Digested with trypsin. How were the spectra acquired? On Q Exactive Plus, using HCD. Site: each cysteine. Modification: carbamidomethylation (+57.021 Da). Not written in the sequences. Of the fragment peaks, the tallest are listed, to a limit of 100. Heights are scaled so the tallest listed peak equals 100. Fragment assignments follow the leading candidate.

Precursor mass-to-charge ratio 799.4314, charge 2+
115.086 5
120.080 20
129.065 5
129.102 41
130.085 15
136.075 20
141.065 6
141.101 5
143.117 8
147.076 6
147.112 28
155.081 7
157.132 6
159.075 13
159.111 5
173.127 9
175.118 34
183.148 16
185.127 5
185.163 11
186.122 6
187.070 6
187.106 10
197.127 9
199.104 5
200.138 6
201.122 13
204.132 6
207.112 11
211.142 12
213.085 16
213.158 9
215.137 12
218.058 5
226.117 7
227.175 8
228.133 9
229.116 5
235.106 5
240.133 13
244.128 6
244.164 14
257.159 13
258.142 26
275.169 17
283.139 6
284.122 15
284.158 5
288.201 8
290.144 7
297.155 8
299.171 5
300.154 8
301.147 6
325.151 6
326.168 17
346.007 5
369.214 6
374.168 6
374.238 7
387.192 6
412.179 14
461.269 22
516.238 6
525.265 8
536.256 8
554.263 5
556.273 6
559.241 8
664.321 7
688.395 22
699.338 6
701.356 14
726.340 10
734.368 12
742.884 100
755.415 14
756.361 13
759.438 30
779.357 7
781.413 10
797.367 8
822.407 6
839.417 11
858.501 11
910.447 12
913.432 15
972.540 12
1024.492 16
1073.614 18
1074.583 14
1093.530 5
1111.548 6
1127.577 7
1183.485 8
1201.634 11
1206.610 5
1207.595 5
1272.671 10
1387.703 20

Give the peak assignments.
129.065 int AG | 129.102 y1-H2O | 130.085 y1-NH3 | 147.112 y1 | 159.075 int N[+0.9840]A-CO | 159.111 int SV-CO | 173.127 int IS-CO | 183.148 a2 | 187.070 int N[+0.9840]A | 187.106 int SV | 200.138 int VQ-CO | 201.122 int IS | 211.142 b2 | 213.085 int PN[+0.9840] | 228.133 int VQ | 257.159 y2-H2O | 258.142 y2-NH3 | 275.169 y2 | 283.139 int AQT-H2O | 284.122 int PN[+0.9840]A | 299.171 int AGGI | 301.147 int AQT | 326.168 b3 | 374.238 y3 | 412.179 int PN[+0.9840]AQ | 461.269 y4 | 525.265 b5 | 688.395 y7 | 734.368 y15-NH3++ | 742.884 y15++ | 759.438 y8 | 822.407 b8-NH3 | 839.417 b8 | 858.501 y9 | 910.447 b9 | 972.540 y10 | 1024.492 b11 | 1201.634 y12 | 1206.610 b13-H2O | 1207.595 b13-NH3 | 1272.671 y13 | 1387.703 y14

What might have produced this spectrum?
- IPN[+0.9840]AQTNVAGGISVQK [0.99]

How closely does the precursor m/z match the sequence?
Error +0.7 ppm vs. calculated m/z 799.4308.

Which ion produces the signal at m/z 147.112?
m/z: 147.112 | Ion: y1 | Description: the last residue (K), charge 1+